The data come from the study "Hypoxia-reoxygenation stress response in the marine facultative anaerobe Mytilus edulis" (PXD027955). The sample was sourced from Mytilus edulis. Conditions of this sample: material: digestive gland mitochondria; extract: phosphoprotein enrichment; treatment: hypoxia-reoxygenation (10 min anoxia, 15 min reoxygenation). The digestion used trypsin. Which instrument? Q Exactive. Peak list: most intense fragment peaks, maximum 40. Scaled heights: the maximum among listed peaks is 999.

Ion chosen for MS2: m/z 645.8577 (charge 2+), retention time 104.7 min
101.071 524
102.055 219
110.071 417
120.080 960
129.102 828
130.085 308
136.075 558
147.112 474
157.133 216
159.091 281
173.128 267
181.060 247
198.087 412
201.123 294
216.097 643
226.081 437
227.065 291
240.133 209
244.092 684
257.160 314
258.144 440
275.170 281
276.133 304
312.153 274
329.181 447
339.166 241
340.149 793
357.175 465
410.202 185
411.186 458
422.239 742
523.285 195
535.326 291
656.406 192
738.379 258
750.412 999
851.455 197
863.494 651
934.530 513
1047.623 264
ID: QDLALSQIFQK 0.99
Modifications: none
Molecular formula: C58H95N15O18
Mass error: +2.2 ppm
Share of listed intensity explained: 82%
Backbone bonds with an ion: 8 of 10
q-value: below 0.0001
Organism: Mytilus edulis
Precursor neutral mass: 1289.701 Da
Interpreted peaks:
101.071 524 a(1)
102.055 219 ?
110.071 417 ?
120.080 960 Imm-F
129.102 828 y(1)-H2O
130.085 308 y(1)-NH3
136.075 558 ?
147.112 474 y(1)
157.133 216 ?
159.091 281 ?
173.128 267 internal-LS-CO
181.060 247 ?
198.087 412 ?
201.123 294 internal-LS
216.097 643 a(2)
226.081 437 b(2)-H2O
227.065 291 b(2)-NH3
240.133 209 ?
244.092 684 b(2)
257.160 314 y(2)-H2O
258.144 440 y(2)-NH3
275.170 281 y(2)
276.133 304 internal-FQ
312.153 274 ?
329.181 447 a(3)
339.166 241 b(3)-H2O
340.149 793 b(3)-NH3
357.175 465 b(3)
410.202 185 b(4)-H2O
411.186 458 b(4)-NH3
422.239 742 y(3)
523.285 195 b(5)-H2O
535.326 291 y(4)
656.406 192 ?
738.379 258 b(7)-H2O
750.412 999 y(6)
851.455 197 b(8)-H2O
863.494 651 y(7)
934.530 513 y(8)
1047.623 264 y(9)